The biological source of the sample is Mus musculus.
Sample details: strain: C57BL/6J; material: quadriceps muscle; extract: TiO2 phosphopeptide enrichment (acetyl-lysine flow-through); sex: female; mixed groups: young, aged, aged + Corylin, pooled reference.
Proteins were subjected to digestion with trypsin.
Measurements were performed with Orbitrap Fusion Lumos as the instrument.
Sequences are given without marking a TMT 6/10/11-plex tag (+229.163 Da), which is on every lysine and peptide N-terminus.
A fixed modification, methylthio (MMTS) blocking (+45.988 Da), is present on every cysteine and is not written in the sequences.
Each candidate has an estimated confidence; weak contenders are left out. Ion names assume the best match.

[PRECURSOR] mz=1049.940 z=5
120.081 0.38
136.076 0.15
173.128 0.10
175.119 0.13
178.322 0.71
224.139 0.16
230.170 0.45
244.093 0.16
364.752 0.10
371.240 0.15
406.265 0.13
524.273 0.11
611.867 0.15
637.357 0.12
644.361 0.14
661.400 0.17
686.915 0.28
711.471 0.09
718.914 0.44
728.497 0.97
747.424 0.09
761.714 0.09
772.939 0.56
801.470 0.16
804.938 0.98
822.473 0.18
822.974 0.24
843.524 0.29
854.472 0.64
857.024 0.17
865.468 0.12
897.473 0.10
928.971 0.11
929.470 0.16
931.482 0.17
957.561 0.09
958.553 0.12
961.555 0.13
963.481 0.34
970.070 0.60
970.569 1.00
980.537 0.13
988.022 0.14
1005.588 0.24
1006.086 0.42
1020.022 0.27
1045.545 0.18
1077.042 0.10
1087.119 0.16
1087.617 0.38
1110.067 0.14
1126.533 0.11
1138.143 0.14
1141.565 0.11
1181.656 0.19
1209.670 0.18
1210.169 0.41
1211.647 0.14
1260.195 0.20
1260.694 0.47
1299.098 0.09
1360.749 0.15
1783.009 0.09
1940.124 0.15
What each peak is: y1 +R 175.119, y3 +PV 371.240, y4 +K 728.497, y4²⁺ 364.752, y5 +D 843.524, y6 +N 957.561, y11²⁺ 857.024, y13²⁺ +PE 970.070, y14²⁺ +A 1005.588, y15²⁺ +Y 1087.119, y18²⁺ +GST 1209.670, y19²⁺ +T 1260.195, b2 +M(+15.99)F 524.273, b3 +I 637.357, b5 +ID 865.468, b6²⁺ +K 611.867, b7²⁺ +V 661.400, b8²⁺ +D 718.914, b9²⁺ +G 747.424, b10²⁺ +D 804.938, b11²⁺ +V 854.472, b12²⁺ +C 928.971, y4-NH3 711.471, y13-NH3²⁺ 961.555, b5-CH4SO 801.470, b13-H3PO4²⁺ 963.481, b14-H3PO4²⁺ 1020.022, b15-H3PO4²⁺ 1077.042, b16-H3PO4²⁺ 1141.565, b18-NH3²⁺ 1299.098, NE internal 244.093, Imm-F 120.081, Imm-Y 136.076, intact tag 230.170, b12²⁺ 13C 929.470, y13²⁺ 13C 970.569, y14²⁺ 13C 1006.086, y15²⁺ 13C 1087.617, y18²⁺ 13C 1210.169, y19²⁺ 13C 1260.694
Likeliest peptide: M(+15.99)FIIDKVDGDVCS(+79.97)LNEFSITGSTYAPEGEVLKNDKPVR, 95%
Molecular formula: C217[13C]16H375N50[15N]4O73PS3 | Source protein: Sarcoplasmic/endoplasmic reticulum calcium ATPase 1 (Atp2a1, Q8R429) | Position in protein: 366-403 | Protein's organism: Mus musculus